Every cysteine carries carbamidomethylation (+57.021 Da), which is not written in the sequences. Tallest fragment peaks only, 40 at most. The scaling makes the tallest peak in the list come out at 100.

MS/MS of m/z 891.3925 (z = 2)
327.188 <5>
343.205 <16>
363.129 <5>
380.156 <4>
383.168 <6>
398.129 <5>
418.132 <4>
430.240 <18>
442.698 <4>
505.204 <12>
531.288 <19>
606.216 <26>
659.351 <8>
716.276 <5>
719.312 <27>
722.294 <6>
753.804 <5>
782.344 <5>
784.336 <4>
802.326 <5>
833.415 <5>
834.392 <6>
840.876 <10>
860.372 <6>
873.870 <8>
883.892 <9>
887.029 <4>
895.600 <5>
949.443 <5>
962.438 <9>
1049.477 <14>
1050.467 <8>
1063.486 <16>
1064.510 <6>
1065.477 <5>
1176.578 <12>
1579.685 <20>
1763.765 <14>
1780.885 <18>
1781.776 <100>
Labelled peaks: 343.21 [y3+]; 363.13 [b3+]; 430.24 [y4+]; 531.29 [y5+]; 606.22 [b5+]; 659.35 [y6+]; 719.31 [b6+]; 802.33 [b7-H2O+]; 840.88 [y14++]; 962.44 [y8+]; 1063.49 [y9+]; 1176.58 [y10+]; 1579.69 [y13+]; 1781.78 [parent+]
First choice: TTCQDITE(me)CQTSPAR
Estimated confidence: 0.90
Next best: none close
PTMs: methylation on E8 | Share of listed intensity explained: 62% | Cleavages seen: 10 of 14 | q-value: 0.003 | Taxon: Mus musculus | Residues the ladder does not order: Q4-D5, E8-C9, P13-R15

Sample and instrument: Sample organism: Mus musculus. Recorded for this sample: material: bone marrow myeloma cells; treatment: immunoprecipitation with anti-YBX1 antibody; extract: YBX1 immunoprecipitate, in-gel trypsin digest. The proteins underwent trypsin digestion. Fragmentation was carried out by CID, with Q Exactive HF as the instrument.